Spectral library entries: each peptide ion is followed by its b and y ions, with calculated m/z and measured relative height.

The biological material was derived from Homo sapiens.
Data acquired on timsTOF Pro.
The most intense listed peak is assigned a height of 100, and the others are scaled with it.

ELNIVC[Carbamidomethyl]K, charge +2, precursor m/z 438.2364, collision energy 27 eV
307.143 37 = y2
357.177 45 = b3
406.212 100 = y3
470.261 69 = b4
519.296 77 = y4
633.339 85 = y5

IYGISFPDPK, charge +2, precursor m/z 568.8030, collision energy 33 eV
244.166 49 = y2
277.155 15 = b2
334.176 33 = b3
456.245 73 = y4
603.314 73 = y5
681.361 20 = b6
690.346 100 = y6
803.430 27 = y7
860.451 66 = y8
1023.515 21 = y9

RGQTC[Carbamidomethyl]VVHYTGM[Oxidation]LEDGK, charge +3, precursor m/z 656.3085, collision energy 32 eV
443.236 32 = b4
448.204 35 = y4
469.735 60 = b8^2+
551.267 12 = b9^2+
601.790 39 = b10^2+
603.267 36 = b5
630.301 20 = b11^2+
702.335 68 = b6
703.819 5 = b12^2+
760.361 33 = b13^2+
765.345 18 = y7
801.404 100 = b7
866.392 26 = y8
882.396 37 = b15^2+
938.463 27 = b8
1029.456 19 = y9
1166.515 30 = y10

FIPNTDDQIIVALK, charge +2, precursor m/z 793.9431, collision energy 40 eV
430.302 76 = y4
543.386 76 = y5
784.529 100 = y7
899.556 75 = y8
1014.583 11 = y9
1115.631 75 = y10
1326.726 68 = y12

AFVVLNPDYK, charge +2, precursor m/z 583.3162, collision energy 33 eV
219.113 64 = b2
310.176 82 = y2
318.181 87 = b3
425.203 77 = y3
522.256 100 = y4
636.299 92 = y5
749.383 58 = y6
848.451 87 = y7
947.520 32 = y8

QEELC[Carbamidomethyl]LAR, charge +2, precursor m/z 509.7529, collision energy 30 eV
246.156 41 = y2
359.240 27 = y3
387.151 35 = b3
500.235 31 = b4
519.271 90 = y4
632.355 57 = y5
761.397 100 = y6
890.440 50 = y7

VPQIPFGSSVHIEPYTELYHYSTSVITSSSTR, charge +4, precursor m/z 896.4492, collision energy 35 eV
325.187 51 = b3
438.271 46 = b4
537.263 15 = y5
575.306 100 = b11^2+
631.848 46 = b12^2+
638.310 48 = y6
696.370 38 = b13^2+
713.352 13 = y13^2+
744.896 24 = b14^2+
751.394 16 = y7
826.428 6 = b15^2+
850.463 13 = y8
915.947 33 = y16^2+
937.495 24 = y9
1038.543 3 = y10
1079.546 22 = b19^2+
1096.529 23 = y19^2+
1125.575 18 = y11
1161.050 18 = y20^2+
1217.592 3 = y21^2+
1262.689 13 = b12
1288.638 15 = y12

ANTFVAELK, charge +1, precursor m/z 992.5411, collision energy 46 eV
260.197 73 = y2
389.239 61 = y3
460.277 100 = y4
533.272 74 = b5
604.309 64 = b6
706.413 66 = y6
733.352 45 = b7
807.461 47 = y7
846.436 44 = b8